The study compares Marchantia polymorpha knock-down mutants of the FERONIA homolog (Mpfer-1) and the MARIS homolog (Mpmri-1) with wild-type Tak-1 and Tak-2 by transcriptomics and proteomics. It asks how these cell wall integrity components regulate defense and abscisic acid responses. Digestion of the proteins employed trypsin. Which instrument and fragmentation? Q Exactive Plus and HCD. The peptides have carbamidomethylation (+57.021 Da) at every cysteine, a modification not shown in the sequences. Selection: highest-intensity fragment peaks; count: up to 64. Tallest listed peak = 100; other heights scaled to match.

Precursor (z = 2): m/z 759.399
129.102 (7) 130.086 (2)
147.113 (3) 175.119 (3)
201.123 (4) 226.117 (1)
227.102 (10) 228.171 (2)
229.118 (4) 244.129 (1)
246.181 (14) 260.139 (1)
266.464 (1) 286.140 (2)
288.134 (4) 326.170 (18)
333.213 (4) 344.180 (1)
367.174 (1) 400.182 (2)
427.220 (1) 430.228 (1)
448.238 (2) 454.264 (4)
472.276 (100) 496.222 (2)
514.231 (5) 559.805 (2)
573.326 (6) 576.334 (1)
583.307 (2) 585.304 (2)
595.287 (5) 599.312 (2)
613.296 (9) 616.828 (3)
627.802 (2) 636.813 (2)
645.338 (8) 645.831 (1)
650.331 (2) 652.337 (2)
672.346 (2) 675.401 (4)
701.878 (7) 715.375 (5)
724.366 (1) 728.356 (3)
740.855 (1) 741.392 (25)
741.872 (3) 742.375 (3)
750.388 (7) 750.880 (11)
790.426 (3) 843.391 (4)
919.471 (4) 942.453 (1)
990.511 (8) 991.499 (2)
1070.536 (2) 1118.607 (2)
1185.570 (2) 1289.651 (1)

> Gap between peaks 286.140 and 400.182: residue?
Measured gap 114.042 versus residue mass 114.043: a match to asparagine (N).

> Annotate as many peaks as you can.
- 147.113: y1
- 246.181: y2
- 333.213: y3
- 448.238: y4
- 576.334: y5
- 675.401: y6
- 790.426: y7
- 919.471: y8
- 990.511: y9
- 1118.607: y10
- 559.805: y10^2+
- 616.828: y11^2+
- 645.338: y12^2+
- 701.878: y13^2+
- 229.118: b2
- 286.140: b3
- 400.182: b4
- 599.312: b6
- 728.356: b7
- 843.391: b8
- 942.453: b9
- 1070.536: b10
- 1185.570: b11
- 636.813: b12^2+
- 129.102: y1-H2O
- 130.086: y1-NH3
- 228.171: y2-H2O
- 430.228: y4-H2O
- 627.802: b12-H2O^2+
- 201.123: a2
- 750.388: prec-H2O^2+
- 750.880: prec-NH3^2+

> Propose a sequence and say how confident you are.
1) DLGNKAEDVKDSVK, probability 0.90

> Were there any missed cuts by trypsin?
2 altogether: after K5 and K10.

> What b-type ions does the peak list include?
b2, b3, b4, b6, b7, b8, b9, b10, b11 and b12.

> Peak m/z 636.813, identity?
m/z 636.813 is identified as b12^2+, representing the first 12 residues (DLGNKAEDVKDS), charge 2+.

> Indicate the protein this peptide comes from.
Uncharacterized protein (AXG93_638s1200, A0A176W6P5), residues 129 to 142 (shared; other genes: 1).